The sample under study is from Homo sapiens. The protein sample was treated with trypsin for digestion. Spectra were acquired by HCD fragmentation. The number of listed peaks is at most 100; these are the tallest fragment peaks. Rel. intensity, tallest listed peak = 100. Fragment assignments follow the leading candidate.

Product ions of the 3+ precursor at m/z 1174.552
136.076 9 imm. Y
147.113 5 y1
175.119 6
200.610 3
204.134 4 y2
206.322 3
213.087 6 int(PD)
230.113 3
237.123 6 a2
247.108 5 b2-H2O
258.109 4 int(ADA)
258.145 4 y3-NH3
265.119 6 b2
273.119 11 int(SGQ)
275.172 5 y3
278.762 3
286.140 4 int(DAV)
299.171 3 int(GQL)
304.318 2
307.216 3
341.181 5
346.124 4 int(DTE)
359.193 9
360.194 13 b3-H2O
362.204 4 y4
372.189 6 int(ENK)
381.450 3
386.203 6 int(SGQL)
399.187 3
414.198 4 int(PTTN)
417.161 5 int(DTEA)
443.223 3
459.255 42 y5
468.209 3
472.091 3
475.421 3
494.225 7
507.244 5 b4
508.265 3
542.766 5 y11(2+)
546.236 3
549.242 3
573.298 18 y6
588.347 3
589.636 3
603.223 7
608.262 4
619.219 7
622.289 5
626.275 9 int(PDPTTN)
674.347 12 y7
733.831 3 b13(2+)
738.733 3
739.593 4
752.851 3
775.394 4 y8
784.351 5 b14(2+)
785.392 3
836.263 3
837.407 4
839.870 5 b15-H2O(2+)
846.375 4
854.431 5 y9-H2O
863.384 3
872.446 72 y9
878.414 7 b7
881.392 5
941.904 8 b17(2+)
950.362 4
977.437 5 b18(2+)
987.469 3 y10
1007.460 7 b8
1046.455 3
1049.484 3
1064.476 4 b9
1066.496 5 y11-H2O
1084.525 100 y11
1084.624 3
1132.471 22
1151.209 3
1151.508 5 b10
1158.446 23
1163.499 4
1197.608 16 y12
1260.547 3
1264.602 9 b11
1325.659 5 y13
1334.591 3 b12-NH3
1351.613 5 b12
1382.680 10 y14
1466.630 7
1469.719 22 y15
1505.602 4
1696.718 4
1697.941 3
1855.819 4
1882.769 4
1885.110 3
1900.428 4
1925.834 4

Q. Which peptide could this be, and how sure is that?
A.
1) YTLENKEEGSLSDTEADAVSGQLPDPTTNPSAGK - secure, 99%

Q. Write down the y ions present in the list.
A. y1, y2, y3, y4, y5, y6, y7, y8, y9, y10, y11, y12, y13, y14 and y15.

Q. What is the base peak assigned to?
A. At m/z 1084.525: y11, corresponding to the last 11 residues (PDPTTNPSAGK), charge 1+.